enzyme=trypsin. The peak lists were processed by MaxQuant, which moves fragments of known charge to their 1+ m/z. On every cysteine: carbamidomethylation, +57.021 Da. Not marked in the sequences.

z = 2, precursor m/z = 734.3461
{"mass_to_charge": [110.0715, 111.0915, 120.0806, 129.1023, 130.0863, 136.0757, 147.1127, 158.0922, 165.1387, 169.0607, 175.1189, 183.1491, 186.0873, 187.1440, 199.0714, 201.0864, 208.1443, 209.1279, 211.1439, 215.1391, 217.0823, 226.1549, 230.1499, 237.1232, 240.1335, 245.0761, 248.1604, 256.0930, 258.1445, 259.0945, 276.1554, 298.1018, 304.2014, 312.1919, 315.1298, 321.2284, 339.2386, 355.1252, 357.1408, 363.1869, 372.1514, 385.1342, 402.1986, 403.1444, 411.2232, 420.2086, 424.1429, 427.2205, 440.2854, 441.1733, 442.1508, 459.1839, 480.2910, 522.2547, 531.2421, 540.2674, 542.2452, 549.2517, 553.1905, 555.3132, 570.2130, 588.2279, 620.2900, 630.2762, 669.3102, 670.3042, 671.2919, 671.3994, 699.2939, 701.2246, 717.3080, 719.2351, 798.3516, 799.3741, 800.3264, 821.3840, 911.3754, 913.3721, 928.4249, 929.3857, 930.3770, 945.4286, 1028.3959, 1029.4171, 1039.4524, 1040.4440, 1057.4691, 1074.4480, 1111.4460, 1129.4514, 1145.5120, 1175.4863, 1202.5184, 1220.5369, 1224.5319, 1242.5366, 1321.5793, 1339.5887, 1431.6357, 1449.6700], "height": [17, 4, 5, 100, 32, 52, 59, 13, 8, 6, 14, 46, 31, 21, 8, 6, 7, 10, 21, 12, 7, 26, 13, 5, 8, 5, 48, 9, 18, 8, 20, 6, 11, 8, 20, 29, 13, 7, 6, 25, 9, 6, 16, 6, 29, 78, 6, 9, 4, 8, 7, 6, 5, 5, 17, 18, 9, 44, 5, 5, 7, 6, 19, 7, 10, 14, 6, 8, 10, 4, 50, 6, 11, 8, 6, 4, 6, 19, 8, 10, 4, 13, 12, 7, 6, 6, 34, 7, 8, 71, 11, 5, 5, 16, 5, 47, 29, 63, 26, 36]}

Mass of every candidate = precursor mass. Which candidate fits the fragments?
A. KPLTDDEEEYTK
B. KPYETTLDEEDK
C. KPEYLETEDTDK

Result: A, KPLTDDEEEYTK. For the b and y ions, the match counts are 20 for A, 6 for B and 7 for C.

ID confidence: firm
Annotation: 129.1023 y1-H2O, 130.0863 y1-NH3, 136.0757 Y immonium, 147.1127 y1, 183.1491 PL-CO internal, 187.1440 LT-CO internal, 199.0714 TD-H2O internal, 208.1443 b2-H2O, 209.1279 b2-NH3, 211.1439 PL internal, 215.1391 LT internal, 217.0823 TD internal, 226.1549 b2, 230.1499 y2-H2O, 245.0761 DE internal, 248.1604 y2, 259.0945 EE internal, 312.1919 PLT internal, 321.2284 b3-H2O, 339.2386 b3, 411.2232 y3, 427.2205 PLTD internal, 440.2854 b4, 522.2547 y4-H2O, 540.2674 y4, 542.2452 PLTDD internal, 555.3132 b5, 669.3102 y5, 670.3042 y11++, 671.2919 PLTDDE internal, 798.3516 y6, 913.3721 y7, 928.4249 b8, 1028.3959 y8, 1039.4524 b9-H2O, 1040.4440 b9-NH3, 1057.4691 b9, 1111.4460 y9-H2O, 1129.4514 y9, 1202.5184 b10-H2O, 1220.5369 b10, 1224.5319 y10-H2O, 1242.5366 y10, 1321.5793 b11, 1339.5887 y11